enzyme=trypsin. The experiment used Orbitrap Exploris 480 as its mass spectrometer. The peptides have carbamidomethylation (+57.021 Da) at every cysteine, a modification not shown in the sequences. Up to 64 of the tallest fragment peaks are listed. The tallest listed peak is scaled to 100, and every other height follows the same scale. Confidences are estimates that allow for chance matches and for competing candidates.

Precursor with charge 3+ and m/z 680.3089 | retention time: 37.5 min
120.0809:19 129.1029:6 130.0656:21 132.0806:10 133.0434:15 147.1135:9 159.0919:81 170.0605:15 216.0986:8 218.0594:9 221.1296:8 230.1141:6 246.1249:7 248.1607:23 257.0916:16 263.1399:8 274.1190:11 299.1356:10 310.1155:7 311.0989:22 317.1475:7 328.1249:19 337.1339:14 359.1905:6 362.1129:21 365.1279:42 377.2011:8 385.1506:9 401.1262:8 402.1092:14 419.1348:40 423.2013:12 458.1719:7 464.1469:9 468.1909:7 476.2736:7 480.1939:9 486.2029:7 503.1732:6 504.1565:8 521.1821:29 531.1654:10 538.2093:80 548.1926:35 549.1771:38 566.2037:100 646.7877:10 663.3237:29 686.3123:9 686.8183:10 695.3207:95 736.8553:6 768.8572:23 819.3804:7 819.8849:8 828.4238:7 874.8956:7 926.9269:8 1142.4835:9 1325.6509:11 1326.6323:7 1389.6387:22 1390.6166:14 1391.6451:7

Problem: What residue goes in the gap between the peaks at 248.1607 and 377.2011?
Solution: The gap is 129.0404, which matches glutamate (E), residue mass 129.0426.

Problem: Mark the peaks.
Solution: imm. F = 120.0809, y1-H2O = 129.1029, y1 = 147.1135, imm. W = 159.0919, a2 = 246.1249, y2 = 248.1607, b2 = 274.1190, internal-SQT-H2O = 299.1356, internal-SQT = 317.1475, y3-H2O = 359.1905, y3 = 377.2011, b3-NH3 = 385.1506, y4 = 476.2736, b4-NH3 = 486.2029, y12-CH4SO²⁺ = 663.3237, y12-H2O²⁺ = 686.3123, y12-H2O²⁺ isotope = 686.8183, y12²⁺ = 695.3207, y13-CH4SO²⁺ = 736.8553, y13²⁺ = 768.8572, y14²⁺ = 819.3804, y14²⁺ isotope = 819.8849, y7 = 828.4238, y15-NH3²⁺ = 874.8956, y16²⁺ = 926.9269, y12 = 1389.6387

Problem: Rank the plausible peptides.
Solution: WSQTFPTDM(+15.99)TSHQVETK
How sure: 0.99

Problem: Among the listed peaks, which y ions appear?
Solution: y1, y2, y3, y4, y7, y12, y13, y14 and y16.

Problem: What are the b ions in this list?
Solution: b2.